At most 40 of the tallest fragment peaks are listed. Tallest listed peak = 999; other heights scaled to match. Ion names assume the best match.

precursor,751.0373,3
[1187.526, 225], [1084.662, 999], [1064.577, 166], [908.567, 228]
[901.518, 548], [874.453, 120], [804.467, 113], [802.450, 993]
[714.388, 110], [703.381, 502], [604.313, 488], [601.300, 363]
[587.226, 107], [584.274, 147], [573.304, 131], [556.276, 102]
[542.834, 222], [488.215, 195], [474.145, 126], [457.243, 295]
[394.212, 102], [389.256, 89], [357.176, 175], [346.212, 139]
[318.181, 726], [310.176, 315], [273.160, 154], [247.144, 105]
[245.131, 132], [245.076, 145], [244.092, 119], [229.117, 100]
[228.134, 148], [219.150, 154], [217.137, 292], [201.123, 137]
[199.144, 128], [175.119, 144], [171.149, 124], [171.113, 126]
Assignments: y2 310.18, y3 457.24, y4 604.31, y5 703.38, y6 802.45, y7 901.52, y8 1064.58, b2 245.13, b4 488.22, b5 601.30, b6 714.39, b10 1187.53, b5-NH3 584.27, a2 217.14, a5 573.30, internal VV-CO 171.15, internal VV 199.14, internal LD-CO 201.12, internal VF-CO 219.15, internal NI 228.13, internal LD 229.12, internal EN 244.09, internal DE 245.08, internal VF 247.14, internal VVF 346.21, internal LEN 357.18, internal VFF 394.21, internal DEND 474.15
Rank 1: MLENILDENDYVVVFFYK 99%
PTMs: none
Calculated mass: 2250.0919 Da
Mass error: -0.8 ppm
Matched intensity: 68%
Bond coverage: 11 of 17
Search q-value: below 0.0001
Source protein: Thioredoxin domain-containing protein (100118209, A0A7M7H2L4)
Position in protein: 845-862
Protein's organism: Nasonia vitripennis
Order taken from the database: M1-L2, E3-N4, D7-D10, Y17-K18

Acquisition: organism=Nasonia vitripennis. Proteolysis was carried out with trypsin. Spectra were acquired on Q Exactive HF.